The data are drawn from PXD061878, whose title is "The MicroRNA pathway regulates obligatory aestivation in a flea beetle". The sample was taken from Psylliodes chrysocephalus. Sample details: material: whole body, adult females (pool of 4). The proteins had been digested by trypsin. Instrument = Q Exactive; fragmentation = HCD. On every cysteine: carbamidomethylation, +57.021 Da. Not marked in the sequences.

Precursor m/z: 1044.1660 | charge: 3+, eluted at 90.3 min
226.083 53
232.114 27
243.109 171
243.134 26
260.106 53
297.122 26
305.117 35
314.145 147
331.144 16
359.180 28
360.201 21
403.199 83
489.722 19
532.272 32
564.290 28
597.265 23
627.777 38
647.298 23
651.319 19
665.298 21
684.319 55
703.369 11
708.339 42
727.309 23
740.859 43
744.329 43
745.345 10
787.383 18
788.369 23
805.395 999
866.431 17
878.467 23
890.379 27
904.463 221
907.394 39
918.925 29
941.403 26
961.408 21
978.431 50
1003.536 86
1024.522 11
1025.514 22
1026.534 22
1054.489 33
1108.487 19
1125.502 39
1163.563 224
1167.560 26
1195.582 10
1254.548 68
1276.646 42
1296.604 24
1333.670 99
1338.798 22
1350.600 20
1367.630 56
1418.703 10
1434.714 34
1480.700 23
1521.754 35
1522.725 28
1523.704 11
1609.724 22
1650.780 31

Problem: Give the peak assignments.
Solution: y(3) +GQR (360.20), y(5) +GF (564.29), y(6) +S (651.32), y(7) +G (708.34), y(8) +P (805.40), y(8)^2 (403.20), y(9) +V (904.46), y(10) +V (1003.54), y(11) +C (1163.56), y(12) +I (1276.65), y(13) +G (1333.67), y(14) +T (1434.71), y(15) +S (1521.75), y(16) +E (1650.78), b(2) +NQ (243.11), b(3) +A (314.15), b(6) +PDA (597.27), b(7) +F (744.33), b(8) +Y (907.39), b(9) +A (978.43), b(10) +F (1125.50), b(11) +E (1254.55), b(12) +L (1367.63), b(13) +L (1480.70), y(8)-H2O (787.38), y(8)-NH3 (788.37), b(2)-NH3 (226.08), b(3)-NH3 (297.12), b(7)-NH3 (727.31), b(8)-NH3 (890.38), b(9)-NH3 (961.41), b(10)-NH3 (1108.49), b(12)-NH3 (1350.60), internal EL (243.13), internal CV (260.11), internal GIC (331.14)

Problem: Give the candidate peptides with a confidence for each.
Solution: NQAPDAFYAFELLESTGICVVPGSGFGQR
Confidence: secure, 99%

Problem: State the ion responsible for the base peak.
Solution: The ion observed at m/z 805.395 is y(8). It represents the last 8 residues (PGSGFGQR), charge 1+.

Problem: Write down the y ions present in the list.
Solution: y3, y5, y6, y7, y8, y9, y10, y11, y12, y13, y14, y15 and y16.

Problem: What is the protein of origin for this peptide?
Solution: alanine transaminase (PSYICH_LOCUS15622, A0A9P0GGT7), residues 461 to 489.